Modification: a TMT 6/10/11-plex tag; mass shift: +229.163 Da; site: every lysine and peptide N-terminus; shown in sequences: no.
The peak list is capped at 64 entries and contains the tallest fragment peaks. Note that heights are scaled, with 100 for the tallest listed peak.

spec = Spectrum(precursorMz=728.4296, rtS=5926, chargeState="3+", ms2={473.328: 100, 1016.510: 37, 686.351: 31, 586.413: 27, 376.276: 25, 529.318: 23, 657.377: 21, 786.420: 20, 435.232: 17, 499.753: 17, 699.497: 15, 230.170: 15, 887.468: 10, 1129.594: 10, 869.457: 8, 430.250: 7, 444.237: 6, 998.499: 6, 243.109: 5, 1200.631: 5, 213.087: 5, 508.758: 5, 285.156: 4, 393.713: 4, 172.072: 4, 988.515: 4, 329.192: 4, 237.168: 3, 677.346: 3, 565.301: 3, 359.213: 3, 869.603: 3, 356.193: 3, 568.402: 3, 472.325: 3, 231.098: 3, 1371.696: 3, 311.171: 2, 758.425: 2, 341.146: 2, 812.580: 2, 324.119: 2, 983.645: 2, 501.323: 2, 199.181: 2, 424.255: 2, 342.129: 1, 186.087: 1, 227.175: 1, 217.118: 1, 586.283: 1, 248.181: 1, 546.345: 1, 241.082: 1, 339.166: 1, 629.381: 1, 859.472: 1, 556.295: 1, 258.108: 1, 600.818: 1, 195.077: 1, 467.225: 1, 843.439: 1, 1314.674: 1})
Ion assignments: {"internal-NG": 172.072, "internal-AN": 186.087, "internal-LI-CO": 199.181, "internal-ET-H2O": 213.087, "internal-LI": 227.175, "tag ion": 230.170, "internal-ET": 231.098, "y2^2": 237.168, "internal-ANG": 243.109, "internal-QE": 258.108, "internal-NGL": 285.156, "internal-LANG": 356.193, "b1": 359.213, "y1": 376.276, "b2": 430.250, "y2": 473.328, "a3": 501.323, "b3": 529.318, "y3-H2O": 568.402, "y3": 586.413, "a4": 629.381, "b4": 657.377, "y4": 699.497, "a5": 758.425, "b5": 786.420, "y5": 812.580, "a6": 859.472, "b6-H2O": 869.457, "y6": 869.603, "b6": 887.468, "y7": 983.645, "a7": 988.515, "b7-H2O": 998.499, "b7": 1016.510, "b8": 1129.594, "b9": 1200.631, "b10": 1314.674, "b11": 1371.696}
Peptide: EAVQETELANGLILPK (secure)
Modifications: only the fixed ones; Calculated mass: 2182.2615 Da; Precursor error: +2.5 ppm; Bond coverage: 15 of 15; Protein: Cytochrome P450 4p1 (Cyp4p1, Q9V558); Location: 392-407; Precursor neutral mass: 2182.267 Da

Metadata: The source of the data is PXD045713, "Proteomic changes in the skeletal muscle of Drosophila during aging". Biological source: Drosophila melanogaster. Sample conditions: run type: fraction series; strain: w1118; material: thorax (skeletal muscle), male; mixed conditions: age 1 week and 8 weeks; fraction: 15. Peptides were produced with trypsin as the protease. These are HCD spectra acquired on Orbitrap Fusion.